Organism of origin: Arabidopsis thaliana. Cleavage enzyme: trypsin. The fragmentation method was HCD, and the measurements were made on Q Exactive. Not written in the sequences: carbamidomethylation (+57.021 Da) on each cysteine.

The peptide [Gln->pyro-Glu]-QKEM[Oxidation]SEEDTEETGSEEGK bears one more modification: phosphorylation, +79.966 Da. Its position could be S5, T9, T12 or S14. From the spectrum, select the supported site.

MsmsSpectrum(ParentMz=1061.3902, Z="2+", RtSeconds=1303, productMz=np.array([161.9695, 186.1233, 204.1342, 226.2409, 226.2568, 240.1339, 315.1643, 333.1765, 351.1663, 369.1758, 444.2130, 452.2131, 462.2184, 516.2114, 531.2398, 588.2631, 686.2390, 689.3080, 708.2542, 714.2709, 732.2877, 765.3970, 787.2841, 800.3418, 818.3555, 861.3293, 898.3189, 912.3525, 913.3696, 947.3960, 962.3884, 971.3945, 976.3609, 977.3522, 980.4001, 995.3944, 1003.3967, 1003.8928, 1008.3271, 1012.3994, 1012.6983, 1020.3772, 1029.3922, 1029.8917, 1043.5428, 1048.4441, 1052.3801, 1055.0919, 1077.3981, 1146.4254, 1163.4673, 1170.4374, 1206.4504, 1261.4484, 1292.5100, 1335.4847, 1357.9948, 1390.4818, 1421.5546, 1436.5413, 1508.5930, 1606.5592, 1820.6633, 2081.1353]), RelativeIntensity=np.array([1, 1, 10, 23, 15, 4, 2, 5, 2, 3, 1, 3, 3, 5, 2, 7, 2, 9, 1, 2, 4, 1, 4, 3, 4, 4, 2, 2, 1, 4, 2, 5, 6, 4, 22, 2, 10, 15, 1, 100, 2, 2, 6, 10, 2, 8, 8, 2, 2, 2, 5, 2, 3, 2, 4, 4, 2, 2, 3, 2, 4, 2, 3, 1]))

Putting the modification on S14 matches y6 at 686.2390 and b12 at 1436.5413; putting it on T12 does not. y7 at 787.2841, b10 at 1206.4504 and b11 at 1335.4847 will fit S14 but will not fit T9. Localization to S14 is in line with b6 at 732.2877, b8 at 976.3609 and b11 at 1335.4847; localization to S5 is not. The modified site is S14, giving [Gln->pyro-Glu]-QKEM[Oxidation]SEEDTEETGS[Phospho]EEGK.

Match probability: 99%
Assigned peaks:
mz,ion
186.1233,y2-H2O
204.1342,y2
240.1339,b2
315.1643,y3-H2O
333.1765,y3
351.1663,b3-H2O
369.1758,b3
444.2130,y4-H2O
452.2131,b4-CH4SO
462.2184,y4
516.2114,b4
531.2398,y5-H3PO4
588.2631,y6-H3PO4
686.2390,y6
689.3080,y7-H3PO4
714.2709,b6-H2O
732.2877,b6
787.2841,y7
818.3555,y8-H3PO4
861.3293,b7
898.3189,y8-H2O
912.3525,b8-CH4SO
947.3960,y9-H3PO4
976.3609,b8
1012.3994,precursor-H3PO4++
1029.3922,precursor-CH4SO++
1029.8917,precursor-CH4SO++ isotope
1048.4441,y10-H3PO4
1052.3801,precursor-H2O++
1077.3981,b9
1146.4254,y10
1163.4673,y11-H3PO4
1206.4504,b10
1261.4484,y11
1292.5100,y12-H3PO4
1335.4847,b11
1390.4818,y12
1421.5546,y13-H3PO4
1436.5413,b12
1508.5930,y14-H3PO4
1606.5592,y14
1820.6633,b16-H3PO4